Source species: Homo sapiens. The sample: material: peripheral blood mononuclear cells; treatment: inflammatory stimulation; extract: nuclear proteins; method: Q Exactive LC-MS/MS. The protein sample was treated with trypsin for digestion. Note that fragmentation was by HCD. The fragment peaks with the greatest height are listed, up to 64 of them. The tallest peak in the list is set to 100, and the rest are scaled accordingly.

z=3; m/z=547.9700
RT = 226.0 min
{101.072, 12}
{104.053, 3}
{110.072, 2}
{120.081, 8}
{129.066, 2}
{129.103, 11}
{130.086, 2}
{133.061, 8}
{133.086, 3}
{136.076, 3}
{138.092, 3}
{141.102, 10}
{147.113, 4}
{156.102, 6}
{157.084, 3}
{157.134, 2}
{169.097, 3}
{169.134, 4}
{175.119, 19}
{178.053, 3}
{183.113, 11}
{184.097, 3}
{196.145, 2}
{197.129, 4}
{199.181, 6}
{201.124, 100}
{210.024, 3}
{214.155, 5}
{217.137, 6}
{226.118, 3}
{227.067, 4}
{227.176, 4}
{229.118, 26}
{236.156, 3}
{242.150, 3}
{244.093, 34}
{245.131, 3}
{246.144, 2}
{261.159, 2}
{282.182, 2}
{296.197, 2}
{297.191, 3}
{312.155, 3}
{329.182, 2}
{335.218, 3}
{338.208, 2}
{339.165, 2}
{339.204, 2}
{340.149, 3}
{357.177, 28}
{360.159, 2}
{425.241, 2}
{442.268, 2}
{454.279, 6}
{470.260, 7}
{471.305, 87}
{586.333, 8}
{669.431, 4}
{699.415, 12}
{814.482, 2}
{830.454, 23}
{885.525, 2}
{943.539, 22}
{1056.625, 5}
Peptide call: DLLDQ(deam)ILMLDPAKR (prob. 50%); alternatively DLLDQILMLDPAKR as its M+1 isotope (prob. 50%)
Taxon: Homo sapiens | Observed mass: 1640.888 Da
Ion assignments (top candidate):
- 175.12: y1
- 471.31: y4
- 236.16: y4²⁺
- 586.33: y5
- 699.42: y6
- 830.45: y7
- 943.54: y8
- 1056.63: y9
- 229.12: b2
- 454.28: y4-NH3
- 201.12: a2
- 141.10: internal PA-CO
- 169.10: internal PA
- 199.18: internal LL-CO
- 217.14: internal LM-CO
- 227.18: internal LL
- 245.13: internal LM
- 297.19: internal PAK
- 360.16: internal MLD
- 104.05: M immonium